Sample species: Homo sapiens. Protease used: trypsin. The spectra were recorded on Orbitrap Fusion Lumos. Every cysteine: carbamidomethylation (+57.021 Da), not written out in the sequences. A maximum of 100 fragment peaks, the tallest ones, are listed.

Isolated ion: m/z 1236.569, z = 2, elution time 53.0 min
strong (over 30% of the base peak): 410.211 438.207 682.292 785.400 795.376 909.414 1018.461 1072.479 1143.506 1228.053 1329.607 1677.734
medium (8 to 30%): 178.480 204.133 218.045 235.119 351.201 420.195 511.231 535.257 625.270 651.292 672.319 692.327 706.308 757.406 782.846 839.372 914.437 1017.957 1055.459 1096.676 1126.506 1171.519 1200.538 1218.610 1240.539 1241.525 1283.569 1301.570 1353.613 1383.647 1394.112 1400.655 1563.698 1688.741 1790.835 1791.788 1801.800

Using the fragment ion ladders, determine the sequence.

For the precursor at m/z 1236.569 in charge state 2+, the neutral mass is 2471.123 Da.

In the y series, reading runs from the C-terminus and begins at water plus a proton (19.018):
y2 204.133: +185.115 = a gap that may be G + K (this step gives no order)
y3 351.201: +147.068 = F
y4 511.231: +160.030 = C(+57.02)
y5 625.270: +114.039 = N
y6 682.292: +57.022 = G
y7 795.376: +113.084 = L/I
y8 909.414: +114.038 = N
y9 1072.479: +163.065 = Y
y 1329.607: +257.128 = a gap that may be A + W, or E + K (this step gives no order)
What is left from the last y ion to MH+: 1142.52 = a gap of unknown composition

We read the b series from the N-terminus, starting from a proton (1.007):
b 438.207: +437.200 = a gap of unknown composition
b 535.257: +97.050 = P
b 672.319: +137.062 = H
b 785.400: +113.081 = L/I
b 914.437: +129.037 = E
b 1143.506: +229.069 = a gap that may be D + N (this step gives no order)
b 1200.538: +57.032 = G
b 1301.570: +101.032 = T
b 1400.655: +99.085 = V
b 1790.835: +390.180 = a gap of unknown composition

Putting the steps together: [gap 437.200]PHLE[gap 229.069]GTVYNLGNCF[gap 185.115]. This is not a full sequence. L stands for leucine or isoleucine, which have the same mass.

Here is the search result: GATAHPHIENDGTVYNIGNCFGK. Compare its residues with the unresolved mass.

The gap of 437.200 is GATAH, calculated 437.202.
The gap of 229.069 is ND, calculated 229.070.
The gap of 185.115 is GK, calculated 185.116.
Whole peptide: calculated 2471.129 Da, measured 2471.123.

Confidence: secure, 99%
Interpreted peaks:
204.13 y2
351.20 y3
511.23 y4
625.27 y5
682.29 y6
795.38 y7
909.41 y8
1072.48 y9
1329.61 y12
1017.96 y18^2+
438.21 b5
535.26 b6
672.32 b7
785.40 b8
914.44 b9
1143.51 b11
1200.54 b12
1301.57 b13
651.29 b13^2+
1400.66 b14
1563.70 b15
1677.73 b16
839.37 b16^2+
1790.84 b17
1055.46 y9-NH3
420.20 b5-H2O
1126.51 b11-NH3
1283.57 b13-H2O
692.33 b14-NH3^2+
410.21 a5
757.41 a8
1228.05 prec-NH3^2+
235.12 int(HP)
706.31 int(PHIEND)
1018.46 y18^2+ isotope